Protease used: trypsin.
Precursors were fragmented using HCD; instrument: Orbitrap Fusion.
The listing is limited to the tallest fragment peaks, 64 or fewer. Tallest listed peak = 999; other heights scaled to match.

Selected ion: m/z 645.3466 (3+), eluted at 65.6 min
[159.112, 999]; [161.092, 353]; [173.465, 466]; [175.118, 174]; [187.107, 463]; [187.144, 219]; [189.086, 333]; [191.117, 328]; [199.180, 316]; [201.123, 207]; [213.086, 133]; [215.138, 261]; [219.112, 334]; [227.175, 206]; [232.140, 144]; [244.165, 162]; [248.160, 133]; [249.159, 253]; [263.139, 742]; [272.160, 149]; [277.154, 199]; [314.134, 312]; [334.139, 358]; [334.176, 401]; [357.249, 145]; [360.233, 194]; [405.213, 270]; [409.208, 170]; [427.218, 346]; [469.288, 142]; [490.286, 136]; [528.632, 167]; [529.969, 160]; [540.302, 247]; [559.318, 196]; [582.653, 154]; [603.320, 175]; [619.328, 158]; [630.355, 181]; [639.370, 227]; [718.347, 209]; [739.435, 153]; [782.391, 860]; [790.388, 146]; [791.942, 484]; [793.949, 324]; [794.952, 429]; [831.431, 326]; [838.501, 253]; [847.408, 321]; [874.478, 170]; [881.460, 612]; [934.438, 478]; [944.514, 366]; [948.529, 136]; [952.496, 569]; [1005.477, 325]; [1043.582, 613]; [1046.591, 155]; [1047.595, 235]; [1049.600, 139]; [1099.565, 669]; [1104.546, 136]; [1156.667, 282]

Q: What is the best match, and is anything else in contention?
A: TSYPDTLIVILDQDKGR
Confidence in the match: almost certain, 99%
Next best: n/a

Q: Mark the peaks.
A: 175.118 is y1 | 232.140 is y2 | 360.233 is y3 | 603.320 is y5 | 718.347 is y6 | 831.431 is y7 | 944.514 is y8 | 1043.582 is y9 | 1156.667 is y10 | 791.942 is y14^2+ | 582.653 is y15^3+ | 189.086 is b2 | 334.139 is b3-18 | 161.092 is a2 | 314.134 is int. PDT | 427.218 is int. PDTL | 540.302 is int. PDTLI | 639.370 is int. PDTLIV